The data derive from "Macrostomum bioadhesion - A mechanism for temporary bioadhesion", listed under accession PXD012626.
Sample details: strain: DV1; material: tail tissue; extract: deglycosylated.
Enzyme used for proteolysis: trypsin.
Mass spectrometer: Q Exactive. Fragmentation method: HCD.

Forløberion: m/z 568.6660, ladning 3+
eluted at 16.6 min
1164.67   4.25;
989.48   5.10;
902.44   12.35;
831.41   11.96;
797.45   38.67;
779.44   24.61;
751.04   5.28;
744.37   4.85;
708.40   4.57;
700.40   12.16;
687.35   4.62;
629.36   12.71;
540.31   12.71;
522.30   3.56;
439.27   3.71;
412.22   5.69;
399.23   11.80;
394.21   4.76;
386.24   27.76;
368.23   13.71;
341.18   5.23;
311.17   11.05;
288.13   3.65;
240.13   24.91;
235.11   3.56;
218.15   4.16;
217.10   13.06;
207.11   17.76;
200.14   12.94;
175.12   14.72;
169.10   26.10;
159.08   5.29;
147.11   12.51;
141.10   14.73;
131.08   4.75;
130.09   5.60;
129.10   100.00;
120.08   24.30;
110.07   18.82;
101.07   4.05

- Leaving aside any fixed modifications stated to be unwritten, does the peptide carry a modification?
  No, none to report.

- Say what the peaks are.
  y1-H2O at 129.10, y9 at 797.45, y4 at 386.24, internal PAA at 240.13, b9 at 779.44, b4 at 368.23, y2-H2O at 200.14, b6 at 540.31, y7 at 629.36, y1 at 147.11, y8 at 700.40, y9++ at 399.23, internal PAAA at 311.17, internal PAAAT at 412.22, y1-NH3 at 130.09, internal AATP at 341.18, b8 at 708.40, y13 at 1164.67, y2 at 218.15, b5 at 439.27, b6-H2O at 522.30

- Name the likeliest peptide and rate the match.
  KPAAATPAAKPAAATPAAK
Reliability: 99%
Alternatives: none in contention

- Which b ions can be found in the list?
  b4, b5, b6, b8 and b9.

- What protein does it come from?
  RRM domain-containing protein (BOX15_Mlig016750g3, A0A267E087), residues 101 to 119.

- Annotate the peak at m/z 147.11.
  m/z 147.11 represents y1, namely the last residue (K), charge 1+.

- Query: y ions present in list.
  y1, y2, y4, y7, y8, y9 and y13.